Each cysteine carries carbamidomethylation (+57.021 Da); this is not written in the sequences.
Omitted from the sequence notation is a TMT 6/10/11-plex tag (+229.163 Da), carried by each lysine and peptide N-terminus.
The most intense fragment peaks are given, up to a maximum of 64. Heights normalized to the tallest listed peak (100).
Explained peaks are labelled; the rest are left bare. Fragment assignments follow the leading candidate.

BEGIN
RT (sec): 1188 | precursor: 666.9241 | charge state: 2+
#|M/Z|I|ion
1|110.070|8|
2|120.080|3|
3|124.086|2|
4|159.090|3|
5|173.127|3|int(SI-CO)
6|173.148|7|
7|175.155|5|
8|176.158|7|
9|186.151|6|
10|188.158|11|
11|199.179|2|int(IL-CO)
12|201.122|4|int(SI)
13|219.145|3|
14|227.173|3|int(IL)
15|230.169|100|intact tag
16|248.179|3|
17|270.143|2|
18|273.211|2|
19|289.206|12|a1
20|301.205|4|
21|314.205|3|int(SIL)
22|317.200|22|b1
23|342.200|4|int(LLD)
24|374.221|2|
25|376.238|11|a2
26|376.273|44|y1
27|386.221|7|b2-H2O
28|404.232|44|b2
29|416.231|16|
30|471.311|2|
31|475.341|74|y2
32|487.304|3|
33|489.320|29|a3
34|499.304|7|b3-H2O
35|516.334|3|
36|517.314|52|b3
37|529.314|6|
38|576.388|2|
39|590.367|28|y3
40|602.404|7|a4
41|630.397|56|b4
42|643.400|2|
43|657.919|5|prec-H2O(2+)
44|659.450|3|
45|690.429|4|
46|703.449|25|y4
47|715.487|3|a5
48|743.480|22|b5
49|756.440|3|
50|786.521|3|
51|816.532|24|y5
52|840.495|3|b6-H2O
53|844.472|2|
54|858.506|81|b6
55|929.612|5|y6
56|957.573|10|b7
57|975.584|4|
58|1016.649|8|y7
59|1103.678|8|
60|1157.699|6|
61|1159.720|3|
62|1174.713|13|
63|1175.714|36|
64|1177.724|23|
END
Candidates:
  SSILLDVK [very high, 99%]
Modifications: only the fixed ones
Calculated mass: 1331.8430 Da
Share of listed intensity explained: 77%
Backbone bonds with an ion: 7 of 7
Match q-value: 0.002

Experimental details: Digestion of the proteins employed trypsin. The spectra were recorded with HCD fragmentation.